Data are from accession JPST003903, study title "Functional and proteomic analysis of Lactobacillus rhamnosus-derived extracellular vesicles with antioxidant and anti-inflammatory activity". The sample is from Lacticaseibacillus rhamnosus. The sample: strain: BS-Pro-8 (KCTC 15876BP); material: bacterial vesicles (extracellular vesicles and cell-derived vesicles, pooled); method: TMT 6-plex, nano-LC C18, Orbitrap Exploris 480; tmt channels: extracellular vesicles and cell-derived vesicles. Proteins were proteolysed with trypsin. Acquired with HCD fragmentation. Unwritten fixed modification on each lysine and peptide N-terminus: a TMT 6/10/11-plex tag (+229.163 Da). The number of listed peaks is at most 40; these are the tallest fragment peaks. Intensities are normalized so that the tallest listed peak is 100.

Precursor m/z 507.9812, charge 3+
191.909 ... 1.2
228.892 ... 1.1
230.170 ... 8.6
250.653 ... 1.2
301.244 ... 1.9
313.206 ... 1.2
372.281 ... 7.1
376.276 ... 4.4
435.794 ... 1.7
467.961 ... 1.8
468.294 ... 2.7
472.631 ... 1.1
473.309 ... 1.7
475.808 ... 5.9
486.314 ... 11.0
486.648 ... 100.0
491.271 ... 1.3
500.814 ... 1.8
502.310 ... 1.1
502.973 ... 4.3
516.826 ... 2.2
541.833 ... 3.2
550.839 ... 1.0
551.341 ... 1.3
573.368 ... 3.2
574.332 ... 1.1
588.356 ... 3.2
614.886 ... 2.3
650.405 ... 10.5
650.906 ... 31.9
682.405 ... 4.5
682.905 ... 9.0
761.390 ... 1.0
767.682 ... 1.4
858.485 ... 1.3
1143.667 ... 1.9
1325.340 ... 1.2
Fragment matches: 376.28 (y1+), 588.36 (y3+), 473.31 (y4++), 516.83 (y5++), 573.37 (y6++), 486.65 (precursor-CH4SO+++), 502.31 (precursor-NH3+++), 230.17 (cleaved tag)
Hits: {"M(ox)ISKPDK": "90%"}
Elemental formula: C59[13C]12H123N12[15N]3O18S; Theoretical neutral mass: 1520.9205 Da; Explained intensity: 52%; Bond coverage: 5 of 6; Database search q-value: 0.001; Organism: Lacticaseibacillus rhamnosus; Measured neutral mass: 1520.922 Da